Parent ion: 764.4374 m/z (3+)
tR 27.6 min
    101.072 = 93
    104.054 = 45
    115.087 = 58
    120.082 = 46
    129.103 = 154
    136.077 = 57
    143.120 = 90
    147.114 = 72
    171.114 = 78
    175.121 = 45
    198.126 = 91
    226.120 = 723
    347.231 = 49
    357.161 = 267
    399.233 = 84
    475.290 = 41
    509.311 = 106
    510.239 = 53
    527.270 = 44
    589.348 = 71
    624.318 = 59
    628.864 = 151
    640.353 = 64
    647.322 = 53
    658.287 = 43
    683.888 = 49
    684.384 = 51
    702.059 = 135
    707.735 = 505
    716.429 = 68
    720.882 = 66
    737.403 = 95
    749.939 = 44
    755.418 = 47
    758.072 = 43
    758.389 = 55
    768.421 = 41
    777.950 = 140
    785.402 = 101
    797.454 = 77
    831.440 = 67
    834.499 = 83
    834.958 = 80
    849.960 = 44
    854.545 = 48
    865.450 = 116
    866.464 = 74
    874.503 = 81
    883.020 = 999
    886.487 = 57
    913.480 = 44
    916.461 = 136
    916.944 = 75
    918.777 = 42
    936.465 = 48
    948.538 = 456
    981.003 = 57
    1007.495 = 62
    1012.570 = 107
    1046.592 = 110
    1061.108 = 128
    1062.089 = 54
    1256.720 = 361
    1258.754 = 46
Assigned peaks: 147.114 y1 +K | 347.231 y3 +TV | 475.290 y4 +Q | 716.429 y6 +QI | 1046.592 y9 +SKD | 1256.720 y11 +PL | 628.864 y11(2+) | 777.950 y14(2+) +GLQ | 834.499 y15(2+) +L | 883.020 y16(2+) +P | 948.538 y17(2+) +M | 1012.570 y18(2+) +Q | 1061.108 y19(2+) +P | 707.735 y19(3+) | 171.114 b2 +VA | 527.270 b5 +PQM | 624.318 b6 +P | 737.403 b7 +L | 129.103 y1-H2O | 683.888 y12-H2O(2+) | 684.384 y12-NH3(2+) | 874.503 y16-NH3(2+) | 510.239 b5-NH3 | 143.120 a2 | 198.126 PQ-CO internal | 226.120 PQ internal | 357.161 PQM internal | 509.311 PLGLQ internal | 101.072 imm. Q | 104.054 imm. M
Call: VAPQMPLGLQPLSKDQIQTVK
How sure: 0.99
Calculated monoisotopic mass: 2290.2719 Da; Backbone bonds with an ion: 12 of 20; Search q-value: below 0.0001; From protein: Cytochrome b6 (DEACI_0393, A0A8S0X3C9); Location: 420-440; Taxon: Acididesulfobacillus acetoxydans; Measured neutral mass: 2290.290 Da; Order not fixed by the main ion series: V1-A2, G8-Q10, P11-L12, S13-D15, Q16-I17, T19-V20

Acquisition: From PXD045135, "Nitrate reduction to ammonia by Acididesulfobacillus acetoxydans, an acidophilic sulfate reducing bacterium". The origin of the sample is Acididesulfobacillus acetoxydans. Cells sonicated, proteins reduced, alkylated, captured by protein aggregation capture, trypsin digested, C8 cleanup; nanoLC EASY-nLC1000 C18 50 min gradient, Orbitrap Exploris 480 DDA, MaxQuant LFQ. The sample: strain: DSM 29876; material: cells; medium: anoxic basal medium with glycerol and yeast extract; time: mid-exponential phase; treatment: sulfate as electron acceptor (20 mM sulfate). Protein digestion was performed with trypsin. The instrument in this experiment was Orbitrap Exploris 480; ions were fragmented by HCD.